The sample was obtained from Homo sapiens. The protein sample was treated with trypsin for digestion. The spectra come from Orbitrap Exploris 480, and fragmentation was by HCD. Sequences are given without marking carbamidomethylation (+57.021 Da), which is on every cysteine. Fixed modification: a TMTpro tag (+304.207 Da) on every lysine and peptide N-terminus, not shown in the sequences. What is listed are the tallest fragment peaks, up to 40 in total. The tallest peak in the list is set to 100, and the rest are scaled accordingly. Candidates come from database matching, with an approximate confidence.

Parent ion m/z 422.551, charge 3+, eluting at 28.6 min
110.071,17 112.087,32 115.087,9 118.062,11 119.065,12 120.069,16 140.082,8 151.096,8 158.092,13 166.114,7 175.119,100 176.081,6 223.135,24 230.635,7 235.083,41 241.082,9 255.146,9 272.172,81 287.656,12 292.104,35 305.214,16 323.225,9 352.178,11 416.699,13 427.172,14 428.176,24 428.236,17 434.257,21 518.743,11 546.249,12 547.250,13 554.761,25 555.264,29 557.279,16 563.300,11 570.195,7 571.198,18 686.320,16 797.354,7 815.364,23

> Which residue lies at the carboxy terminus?
It is arginine (R).

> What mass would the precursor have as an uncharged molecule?
Evaluating 3 × (m/z − 1.00728) gives 1264.631 Da.

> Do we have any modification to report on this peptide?
No, none to report.

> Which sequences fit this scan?
EEEENRR
Confidence: 99%

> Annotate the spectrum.
112.09 Imm-R-NH3, 158.09 y_1-NH3, 166.11 y_2^2, 175.12 y_1, 223.14 y_3^2, 287.66 y_4^2, 305.21 cleaved tag, 352.18 y_5^2, 416.70 y_6^2, 428.24 y_3-NH3, 434.26 b_1, 557.28 y_4-NH3, 563.30 b_2, 686.32 y_5-NH3, 815.36 y_6-NH3

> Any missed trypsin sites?
No cut occurred after R6, so the count is 1.

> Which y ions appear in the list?
y1, y2, y3, y4, y5 and y6.

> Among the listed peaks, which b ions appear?
b1 and b2.

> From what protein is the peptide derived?
Troponin T, cardiac muscle (TNNT2, P45379), residues 170 to 176.